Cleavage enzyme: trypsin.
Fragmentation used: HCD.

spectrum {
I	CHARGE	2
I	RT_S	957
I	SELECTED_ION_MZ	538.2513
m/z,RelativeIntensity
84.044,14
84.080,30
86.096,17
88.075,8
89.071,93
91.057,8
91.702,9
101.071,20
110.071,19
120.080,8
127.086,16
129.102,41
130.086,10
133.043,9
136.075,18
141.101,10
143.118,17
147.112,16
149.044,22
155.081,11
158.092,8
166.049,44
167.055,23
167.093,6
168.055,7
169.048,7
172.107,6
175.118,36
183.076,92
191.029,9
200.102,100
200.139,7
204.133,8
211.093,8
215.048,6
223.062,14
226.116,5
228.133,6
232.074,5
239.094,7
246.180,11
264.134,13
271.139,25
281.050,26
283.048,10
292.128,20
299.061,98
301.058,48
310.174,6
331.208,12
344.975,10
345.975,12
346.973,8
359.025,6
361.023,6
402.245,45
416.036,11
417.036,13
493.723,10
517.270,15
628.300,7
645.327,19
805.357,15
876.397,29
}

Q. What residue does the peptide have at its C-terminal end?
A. R, that is, arginine.

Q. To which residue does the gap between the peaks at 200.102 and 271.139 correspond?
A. The residue mass of alanine (A) is 71.037, which matches the gap of 71.037.

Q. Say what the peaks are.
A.
84.044  Q-NH3 immonium
101.071  Q immonium
133.043  C(cam) immonium
158.092  y1-NH3
172.107  a2
175.118  y1
183.076  b2-NH3
200.102  b2
228.133  AGV internal
271.139  b3
331.208  y3
402.245  y4
493.723  y9-H2O^2
517.270  y5
628.300  y6-NH3
645.327  y6
805.357  y7
876.397  y8

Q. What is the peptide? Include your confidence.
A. AQAC[Carbamidomethyl]QDAGVR
Probability: 0.99

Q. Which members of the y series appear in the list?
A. y1, y3, y4, y5, y6, y7 and y8.